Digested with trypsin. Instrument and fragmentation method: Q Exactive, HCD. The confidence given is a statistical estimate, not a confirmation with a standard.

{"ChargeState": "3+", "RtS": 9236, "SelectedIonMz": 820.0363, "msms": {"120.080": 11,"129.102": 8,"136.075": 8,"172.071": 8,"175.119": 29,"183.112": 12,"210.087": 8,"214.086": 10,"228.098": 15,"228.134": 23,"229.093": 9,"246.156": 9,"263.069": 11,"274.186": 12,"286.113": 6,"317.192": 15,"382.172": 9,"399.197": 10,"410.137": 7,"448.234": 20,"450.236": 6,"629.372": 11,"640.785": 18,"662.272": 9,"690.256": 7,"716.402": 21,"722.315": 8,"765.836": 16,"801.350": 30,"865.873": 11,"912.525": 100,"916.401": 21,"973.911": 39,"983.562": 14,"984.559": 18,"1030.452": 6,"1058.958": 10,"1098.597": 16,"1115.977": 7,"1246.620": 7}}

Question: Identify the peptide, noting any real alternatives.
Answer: LNNGIDTEASYPYEGRDDIC(+57.02)R
Estimated probability: 0.99

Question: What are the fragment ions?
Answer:
136.075 Imm-Y
172.071 int. NG
175.119 y1
228.134 b2
229.093 int. NN
286.113 int. NNG
382.172 b4-NH3
399.197 b4
448.234 y3
640.785 y10(2+)
722.315 y11(2+)
765.836 y12(2+)
801.350 y13(2+)
865.873 y14(2+)
916.401 y15(2+)
973.911 y16(2+)
1030.452 y17(2+)
1058.958 y18(2+)
1115.977 y19(2+)
Further peaks fit a co-eluting peptide: GSTFM(+15.99)DAPVSGGVVAAR/2 at m/z 819.40, with y2 246.156, y3 317.192, y7 629.372, y8 716.402, y10 912.525, y11 983.562